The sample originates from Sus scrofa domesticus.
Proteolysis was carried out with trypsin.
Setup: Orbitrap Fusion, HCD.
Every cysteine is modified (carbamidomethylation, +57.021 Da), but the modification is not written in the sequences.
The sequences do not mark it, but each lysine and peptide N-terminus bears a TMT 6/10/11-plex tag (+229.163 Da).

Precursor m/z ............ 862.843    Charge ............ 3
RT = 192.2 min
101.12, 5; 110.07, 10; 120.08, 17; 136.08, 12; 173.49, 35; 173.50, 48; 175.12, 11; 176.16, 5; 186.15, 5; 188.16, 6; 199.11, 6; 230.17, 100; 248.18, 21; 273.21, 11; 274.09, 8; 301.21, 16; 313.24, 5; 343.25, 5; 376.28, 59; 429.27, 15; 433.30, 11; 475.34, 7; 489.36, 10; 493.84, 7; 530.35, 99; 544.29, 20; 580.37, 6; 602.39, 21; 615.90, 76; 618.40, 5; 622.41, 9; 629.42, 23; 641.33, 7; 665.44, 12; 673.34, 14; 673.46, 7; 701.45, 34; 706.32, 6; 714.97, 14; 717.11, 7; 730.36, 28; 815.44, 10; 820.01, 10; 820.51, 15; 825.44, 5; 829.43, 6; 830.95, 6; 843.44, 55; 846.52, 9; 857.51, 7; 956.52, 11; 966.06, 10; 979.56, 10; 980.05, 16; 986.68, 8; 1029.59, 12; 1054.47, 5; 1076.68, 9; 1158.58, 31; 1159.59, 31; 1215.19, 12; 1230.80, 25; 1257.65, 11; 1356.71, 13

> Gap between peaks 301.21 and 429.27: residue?
For a gap of 128.06, the match is glutamine (Q), with residue mass 128.06.

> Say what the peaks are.
mz,ion
120.08,Imm-F
230.17,tag ion
273.21,a1
301.21,b1
376.28,y1
429.27,b2
433.30,y2
493.84,y5++
530.35,y3
544.29,b3
602.39,int PFK
615.90,y7++
629.42,y4
665.44,y8++
673.34,b4
701.45,int VPFK
714.97,y9++
730.36,b5
815.44,a6
843.44,b6
956.52,b7
979.56,b14++
980.05,b14++ 13C
986.68,y5
1158.58,b9
1159.59,b9 13C
1230.80,y7
1257.65,b10
1356.71,b11

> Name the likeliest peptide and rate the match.
AQDEGLLSDVVPFKVPGK
Match probability: 99%

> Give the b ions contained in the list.
b1, b2, b3, b4, b5, b6, b7, b9, b10, b11 and b14.

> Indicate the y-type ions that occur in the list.
y1, y2, y3, y4, y5, y7, y8 and y9.

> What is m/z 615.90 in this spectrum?
At m/z 615.90 the ion is y7++, which denotes the last 7 residues (PFKVPGK), charge 2+.

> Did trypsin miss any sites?
1; cleavage was missed after K14.